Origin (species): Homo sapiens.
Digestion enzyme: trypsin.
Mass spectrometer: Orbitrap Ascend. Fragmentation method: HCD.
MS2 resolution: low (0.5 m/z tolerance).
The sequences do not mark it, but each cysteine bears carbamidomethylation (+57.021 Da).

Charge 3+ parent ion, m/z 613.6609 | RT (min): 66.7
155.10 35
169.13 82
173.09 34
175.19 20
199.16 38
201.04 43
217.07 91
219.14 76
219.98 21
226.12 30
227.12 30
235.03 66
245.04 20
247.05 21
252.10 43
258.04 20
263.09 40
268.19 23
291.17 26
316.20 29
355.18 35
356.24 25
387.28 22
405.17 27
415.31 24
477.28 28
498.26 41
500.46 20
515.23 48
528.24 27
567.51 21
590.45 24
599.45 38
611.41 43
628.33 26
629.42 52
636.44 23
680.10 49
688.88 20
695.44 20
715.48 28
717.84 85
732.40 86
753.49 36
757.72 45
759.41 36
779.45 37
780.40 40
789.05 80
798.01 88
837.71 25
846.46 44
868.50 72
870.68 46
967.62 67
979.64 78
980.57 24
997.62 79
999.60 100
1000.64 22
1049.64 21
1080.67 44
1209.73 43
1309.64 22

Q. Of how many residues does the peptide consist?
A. 16 residues long.

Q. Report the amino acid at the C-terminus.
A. K = lysine.

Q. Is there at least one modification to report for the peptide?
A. Yes. To be listed: a heavy SILAC label on K16.

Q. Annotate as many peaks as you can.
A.
mz,ion
155.10,y(1)
235.03,a(2)
245.04,b(2)-18
263.09,b(2)
268.19,y(2)
415.31,y(3)
528.24,y(4)
599.45,y(5)
688.88,y(12)^2
732.40,y(13)^2
789.05,y(14)^2
837.71,y(15)-18^2
846.46,y(15)^2
997.62,y(9)

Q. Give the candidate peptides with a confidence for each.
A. FDLSQNHPLGMAIFLK(+8.01) [very high, 99%]

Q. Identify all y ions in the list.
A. y1, y2, y3, y4, y5, y9, y12, y13, y14 and y15.

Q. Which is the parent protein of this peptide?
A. Fatty acid synthase (FASN, P49327), residues 1772 to 1787.

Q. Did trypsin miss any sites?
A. Zero.